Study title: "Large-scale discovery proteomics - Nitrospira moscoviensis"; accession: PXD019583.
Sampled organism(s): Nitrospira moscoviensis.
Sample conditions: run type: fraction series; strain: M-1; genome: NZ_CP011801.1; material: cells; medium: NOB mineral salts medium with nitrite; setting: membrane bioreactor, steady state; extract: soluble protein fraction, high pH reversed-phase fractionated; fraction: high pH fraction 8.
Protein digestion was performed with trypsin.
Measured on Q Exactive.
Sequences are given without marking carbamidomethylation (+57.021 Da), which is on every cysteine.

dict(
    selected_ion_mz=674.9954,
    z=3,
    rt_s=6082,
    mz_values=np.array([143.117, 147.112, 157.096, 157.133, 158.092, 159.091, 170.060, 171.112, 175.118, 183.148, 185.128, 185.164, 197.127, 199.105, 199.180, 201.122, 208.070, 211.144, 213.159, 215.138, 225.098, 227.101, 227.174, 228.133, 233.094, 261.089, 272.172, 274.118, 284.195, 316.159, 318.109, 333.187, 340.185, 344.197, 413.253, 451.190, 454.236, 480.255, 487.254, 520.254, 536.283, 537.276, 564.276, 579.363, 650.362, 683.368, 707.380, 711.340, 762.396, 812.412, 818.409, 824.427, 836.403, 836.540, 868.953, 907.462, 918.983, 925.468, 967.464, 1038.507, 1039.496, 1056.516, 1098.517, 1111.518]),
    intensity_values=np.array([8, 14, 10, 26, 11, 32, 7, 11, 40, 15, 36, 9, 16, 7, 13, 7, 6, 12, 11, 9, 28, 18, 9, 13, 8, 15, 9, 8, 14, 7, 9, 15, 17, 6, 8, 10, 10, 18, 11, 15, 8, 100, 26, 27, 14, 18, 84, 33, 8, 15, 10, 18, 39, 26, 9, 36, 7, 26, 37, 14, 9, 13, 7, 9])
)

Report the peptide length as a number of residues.
A total of 18 residues.

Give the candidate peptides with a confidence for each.
1. SHPELFLTMMEGLGFSAR (prob. 0.99)

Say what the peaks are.
143.12: int(GL-CO), 158.09: y1-NH3, 171.11: int(GL), 175.12: y1, 197.13: int(LT-H2O), 199.11: int(PE-CO), 215.14: int(LT), 225.10: b2, 227.10: int(PE), 228.13: int(GLG), 233.09: int(TM), 261.09: int(ME), 316.16: y3-NH3, 318.11: int(MEG), 333.19: y3, 340.19: int(PEL), 451.19: b4, 454.24: b8-H2O++, 480.26: y4, 487.25: int(PELF), 520.25: y5-NH3, 536.28: a5, 537.28: y5, 564.28: b5, 650.36: y6, 707.38: y7, 711.34: b6, 818.41: y8-H2O, 824.43: b7, 907.46: b8-H2O, 925.47: b8, 967.46: y9, 1038.51: b9-H2O, 1056.52: b9

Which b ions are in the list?
b2, b4, b5, b6, b7, b8 and b9.

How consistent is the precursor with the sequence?
Referenced to the computed m/z of 674.9974, the error is -2.9 ppm.